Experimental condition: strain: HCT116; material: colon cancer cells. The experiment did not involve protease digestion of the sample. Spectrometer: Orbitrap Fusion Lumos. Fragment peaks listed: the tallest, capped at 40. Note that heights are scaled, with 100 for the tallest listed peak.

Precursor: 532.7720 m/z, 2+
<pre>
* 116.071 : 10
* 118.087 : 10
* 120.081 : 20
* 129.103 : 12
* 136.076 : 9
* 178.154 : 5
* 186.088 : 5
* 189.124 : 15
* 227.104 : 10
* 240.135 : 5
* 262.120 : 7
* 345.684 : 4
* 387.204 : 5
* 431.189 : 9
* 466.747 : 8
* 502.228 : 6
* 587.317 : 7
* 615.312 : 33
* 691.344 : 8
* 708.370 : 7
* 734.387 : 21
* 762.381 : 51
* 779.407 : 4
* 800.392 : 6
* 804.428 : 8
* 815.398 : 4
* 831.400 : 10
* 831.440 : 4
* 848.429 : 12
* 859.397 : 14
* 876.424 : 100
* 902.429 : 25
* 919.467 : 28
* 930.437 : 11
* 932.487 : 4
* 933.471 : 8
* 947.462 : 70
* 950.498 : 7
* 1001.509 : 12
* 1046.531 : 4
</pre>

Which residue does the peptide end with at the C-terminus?
V (valine).

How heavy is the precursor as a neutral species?
First m/z − 1.00728, then × 2: 1063.529 Da.

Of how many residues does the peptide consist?
Residue count: 9.

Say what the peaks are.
[(118.087, "y1+"), (189.124, "y2+"), (502.228, "b4+"), (615.312, "b5+"), (762.381, "b6+"), (876.424, "b7+"), (947.462, "b8+"), (831.440, "y7-NH3+"), (859.397, "b7-NH3+"), (930.437, "b8-NH3+"), (587.317, "a5+"), (734.387, "a6+"), (848.429, "a7+"), (919.467, "a8+"), (186.088, "internal-NA"), (262.120, "internal-FN"), (120.081, "imm. F")]

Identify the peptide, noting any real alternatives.
SERELFNAV (near certain, 99%)

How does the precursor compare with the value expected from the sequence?
Theoretical m/z = 532.7722, thus error = -0.4 ppm.

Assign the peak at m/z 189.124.
The m/z 189.124 peak is y2+, meaning the last 2 residues (AV), charge 1+.